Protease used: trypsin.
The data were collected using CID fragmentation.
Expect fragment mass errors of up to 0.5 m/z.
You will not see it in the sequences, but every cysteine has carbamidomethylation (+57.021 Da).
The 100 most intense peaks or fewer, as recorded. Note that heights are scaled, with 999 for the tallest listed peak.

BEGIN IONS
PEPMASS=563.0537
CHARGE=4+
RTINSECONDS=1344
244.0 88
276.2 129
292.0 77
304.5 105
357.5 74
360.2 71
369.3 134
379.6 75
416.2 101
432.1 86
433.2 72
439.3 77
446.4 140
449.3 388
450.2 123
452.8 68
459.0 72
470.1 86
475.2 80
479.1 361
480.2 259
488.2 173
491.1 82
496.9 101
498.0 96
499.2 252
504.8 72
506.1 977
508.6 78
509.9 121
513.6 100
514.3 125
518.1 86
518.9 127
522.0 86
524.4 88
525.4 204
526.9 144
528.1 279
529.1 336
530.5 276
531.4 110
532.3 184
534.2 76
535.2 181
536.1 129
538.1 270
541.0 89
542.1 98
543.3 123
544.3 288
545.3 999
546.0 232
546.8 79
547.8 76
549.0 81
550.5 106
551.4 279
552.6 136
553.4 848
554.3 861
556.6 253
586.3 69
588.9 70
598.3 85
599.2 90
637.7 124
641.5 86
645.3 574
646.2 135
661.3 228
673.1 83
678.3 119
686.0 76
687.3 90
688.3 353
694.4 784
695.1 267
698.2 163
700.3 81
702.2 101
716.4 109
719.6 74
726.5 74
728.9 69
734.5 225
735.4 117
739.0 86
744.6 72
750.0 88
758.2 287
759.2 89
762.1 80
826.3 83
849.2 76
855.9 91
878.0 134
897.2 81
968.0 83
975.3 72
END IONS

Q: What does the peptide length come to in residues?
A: 20 amino acid residues.

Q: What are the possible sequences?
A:
1) APPKKPDSKEPVVYDTHVNK: 99%

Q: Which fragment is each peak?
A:
506.1	y13(3+)
694.4	y18(3+)
734.5	b7
735.4	b7 isotope
716.4	b7-18
687.3	b13(2+)
598.3	y5
360.2	y3
586.3	y10(2+)

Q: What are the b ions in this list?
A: b7 and b13.

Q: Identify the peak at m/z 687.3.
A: Identity of m/z 687.3: b13(2+) - the first 13 residues (APPKKPDSKEPVV), charge 2+.